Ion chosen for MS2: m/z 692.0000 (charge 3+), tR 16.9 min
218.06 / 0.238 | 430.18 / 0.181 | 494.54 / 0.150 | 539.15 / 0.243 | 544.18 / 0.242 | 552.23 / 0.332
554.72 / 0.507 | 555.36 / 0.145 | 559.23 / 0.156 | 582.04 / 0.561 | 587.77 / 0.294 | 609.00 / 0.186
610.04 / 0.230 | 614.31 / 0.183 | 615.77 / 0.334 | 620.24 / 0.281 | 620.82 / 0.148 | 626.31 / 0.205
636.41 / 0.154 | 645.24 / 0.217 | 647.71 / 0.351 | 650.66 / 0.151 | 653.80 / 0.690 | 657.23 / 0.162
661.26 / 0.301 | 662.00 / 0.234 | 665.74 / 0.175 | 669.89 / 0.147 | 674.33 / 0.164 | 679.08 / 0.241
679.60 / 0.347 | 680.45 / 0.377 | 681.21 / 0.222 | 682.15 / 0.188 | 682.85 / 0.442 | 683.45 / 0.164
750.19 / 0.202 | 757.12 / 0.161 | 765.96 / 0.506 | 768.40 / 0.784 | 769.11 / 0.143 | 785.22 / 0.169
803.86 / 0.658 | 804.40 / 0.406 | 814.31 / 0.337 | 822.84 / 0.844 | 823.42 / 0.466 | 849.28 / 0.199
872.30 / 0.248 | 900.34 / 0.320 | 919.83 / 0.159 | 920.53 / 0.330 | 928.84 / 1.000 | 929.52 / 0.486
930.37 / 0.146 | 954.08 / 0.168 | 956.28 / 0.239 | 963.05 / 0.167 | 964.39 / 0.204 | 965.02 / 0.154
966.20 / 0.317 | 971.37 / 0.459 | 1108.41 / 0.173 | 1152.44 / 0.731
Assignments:
| m/z | ion |
|---|---|
| 218.06 | y2 |
| 430.18 | y4 |
| 539.15 | b5 |
| 544.18 | y5 |
| 552.23 | b11^2 |
| 554.72 | y10^2 |
| 582.04 | y17^3 |
| 587.77 | b12^2 |
| 610.04 | b6 |
| 615.77 | y18^3 |
| 636.41 | b13-H2O^2 |
| 653.80 | y12^2 or y19^3 |
| 657.23 | y6 |
| 750.19 | b8-H2O |
| 765.96 | b15^2 |
| 768.40 | y15^2 or b8 |
| 785.22 | y7 |
| 803.86 | y16^2 |
| 822.84 | b16^2 |
| 849.28 | b9-H2O |
| 872.30 | y17^2 |
| 900.34 | y8 |
| 919.83 | b18-H2O^2 |
| 928.84 | b18^2 |
| 964.39 | b19^2 |
| 966.20 | b10 |
| 971.37 | y9 |
| 1108.41 | y10 |
Peptide candidates:
- DNTHAAASVVHADQLNPDAK [confident, 99%]
Monoisotopic mass: 2072.9875 Da
Precursor error: -4.5 ppm
Backbone bonds with an ion: 14 of 19
Precursor neutral mass: 2072.978 Da
Order taken from the database: D1-N2, A7-V10, P17-D18

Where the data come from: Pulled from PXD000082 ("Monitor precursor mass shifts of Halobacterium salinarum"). The study covers Halobacterium salinarum and Homo sapiens. The sample: strain: NRC-1; material: gas vesicle-depleted cell lysate; medium: complex Halobacterium medium with trace metals (CM+). Proteolysis was carried out with trypsin. Precursors were fragmented using CID; instrument: LTQ Orbitrap. Fragment tolerance: 0.5 m/z.